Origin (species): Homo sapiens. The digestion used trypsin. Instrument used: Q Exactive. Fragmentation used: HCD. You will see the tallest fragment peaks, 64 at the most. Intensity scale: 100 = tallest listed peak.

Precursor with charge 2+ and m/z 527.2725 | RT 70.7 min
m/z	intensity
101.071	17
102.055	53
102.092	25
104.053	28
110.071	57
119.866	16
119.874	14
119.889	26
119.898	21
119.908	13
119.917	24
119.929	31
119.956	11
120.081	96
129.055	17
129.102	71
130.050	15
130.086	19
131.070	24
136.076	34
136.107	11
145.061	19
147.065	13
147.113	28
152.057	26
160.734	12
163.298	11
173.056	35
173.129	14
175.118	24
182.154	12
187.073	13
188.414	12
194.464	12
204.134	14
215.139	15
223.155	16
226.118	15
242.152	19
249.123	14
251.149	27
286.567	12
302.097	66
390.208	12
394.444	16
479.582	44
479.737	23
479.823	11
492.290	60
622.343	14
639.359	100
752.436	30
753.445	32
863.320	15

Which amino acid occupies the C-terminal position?
Arginine, i.e. R.

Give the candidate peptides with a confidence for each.
DGEIFFLGR
Confidence: 98%

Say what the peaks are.
imm. E 102.055 | imm. F 120.081 | a2 145.061 | b2 173.056 | y1 175.118 | b3 302.097 | y4 492.290 | y5 639.359 | y6 752.436

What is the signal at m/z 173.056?
For m/z 173.056, the assignment is b2: the first 2 residues (DG), charge 1+.

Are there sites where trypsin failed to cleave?
None were missed.

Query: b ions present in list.
b2 and b3.

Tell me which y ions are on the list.
y1, y4, y5 and y6.